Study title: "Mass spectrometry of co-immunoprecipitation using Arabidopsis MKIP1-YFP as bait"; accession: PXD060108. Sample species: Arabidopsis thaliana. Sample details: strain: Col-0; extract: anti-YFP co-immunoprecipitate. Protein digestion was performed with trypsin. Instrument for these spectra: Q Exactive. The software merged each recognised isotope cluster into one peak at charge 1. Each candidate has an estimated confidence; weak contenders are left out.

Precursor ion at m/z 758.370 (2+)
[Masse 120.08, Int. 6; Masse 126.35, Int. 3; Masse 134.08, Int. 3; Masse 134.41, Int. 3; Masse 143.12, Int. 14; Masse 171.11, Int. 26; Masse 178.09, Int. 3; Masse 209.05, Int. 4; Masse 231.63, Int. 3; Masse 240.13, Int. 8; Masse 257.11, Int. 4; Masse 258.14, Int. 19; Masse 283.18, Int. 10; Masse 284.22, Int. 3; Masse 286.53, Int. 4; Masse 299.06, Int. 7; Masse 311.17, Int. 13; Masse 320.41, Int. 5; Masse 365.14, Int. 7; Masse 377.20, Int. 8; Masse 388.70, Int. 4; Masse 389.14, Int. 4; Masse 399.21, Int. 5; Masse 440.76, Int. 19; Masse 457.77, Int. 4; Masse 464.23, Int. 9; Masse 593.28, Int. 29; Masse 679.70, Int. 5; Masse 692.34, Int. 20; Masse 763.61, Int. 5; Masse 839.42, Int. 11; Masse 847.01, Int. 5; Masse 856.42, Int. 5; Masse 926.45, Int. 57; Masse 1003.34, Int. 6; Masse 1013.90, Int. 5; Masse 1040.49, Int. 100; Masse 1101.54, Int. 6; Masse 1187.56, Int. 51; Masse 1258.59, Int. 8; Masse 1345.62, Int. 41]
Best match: VASAFNSFVESTEK, 99%
PTMs: none
Chemical formula: C67H102N16O24
Calculated monoisotopic mass: 1514.7253 Da
Bond coverage: 10 of 13
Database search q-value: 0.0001
Precursor neutral mass: 1514.725 Da
Peak assignments:
y3	377.20
y4	464.23
y5	593.28
y6	692.34
y7	839.42
y8	926.45
y9	1040.49
y10	1187.56
y11	1258.59
y12	1345.62
b2	171.11
b3	258.14
b3-H2O	240.13
b4-H2O	311.17
a2	143.12
imm(F)	120.08